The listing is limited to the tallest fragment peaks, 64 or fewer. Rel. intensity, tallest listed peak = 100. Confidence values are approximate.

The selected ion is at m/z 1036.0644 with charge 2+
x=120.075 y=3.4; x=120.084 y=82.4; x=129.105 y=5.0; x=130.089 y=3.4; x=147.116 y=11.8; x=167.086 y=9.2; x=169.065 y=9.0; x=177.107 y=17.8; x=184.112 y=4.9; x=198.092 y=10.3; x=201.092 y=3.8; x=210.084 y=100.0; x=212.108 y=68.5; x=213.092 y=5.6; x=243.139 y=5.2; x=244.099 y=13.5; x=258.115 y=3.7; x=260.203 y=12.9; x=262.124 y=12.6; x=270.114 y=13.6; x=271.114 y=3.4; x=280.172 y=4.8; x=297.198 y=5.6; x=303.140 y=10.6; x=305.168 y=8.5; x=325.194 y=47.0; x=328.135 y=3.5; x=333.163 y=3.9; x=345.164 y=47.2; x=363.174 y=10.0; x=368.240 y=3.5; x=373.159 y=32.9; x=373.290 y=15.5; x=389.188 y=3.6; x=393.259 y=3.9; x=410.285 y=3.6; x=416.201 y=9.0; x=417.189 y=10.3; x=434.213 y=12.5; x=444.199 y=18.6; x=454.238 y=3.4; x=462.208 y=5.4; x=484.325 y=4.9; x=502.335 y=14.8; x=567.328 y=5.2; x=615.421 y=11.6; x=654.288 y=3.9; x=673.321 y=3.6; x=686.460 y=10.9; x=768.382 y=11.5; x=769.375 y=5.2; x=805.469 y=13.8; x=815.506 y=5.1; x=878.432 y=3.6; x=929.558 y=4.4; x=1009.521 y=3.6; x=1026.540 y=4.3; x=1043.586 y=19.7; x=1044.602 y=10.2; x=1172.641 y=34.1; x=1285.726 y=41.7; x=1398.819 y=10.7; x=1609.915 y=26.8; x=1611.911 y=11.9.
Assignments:
mz,ion
929.558,y8
1172.641,y10
1285.726,y11
1398.819,y12
1609.915,y14
805.469,y14^2
768.382,b8-H2O
120.084,imm(F)
What it could be:
#1 EGGFAPNILENKEGLELLK, 0.90
Molecular formula: C93H151N23O30; Theoretical neutral mass: 2070.0997 Da; Error: +7.0 ppm; Explained intensity: 24%; Stretches of unproven order: E1-A5, P6-N7, E10-N11, K12-K19

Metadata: Derived from Homo sapiens. The spectra were recorded with HCD fragmentation.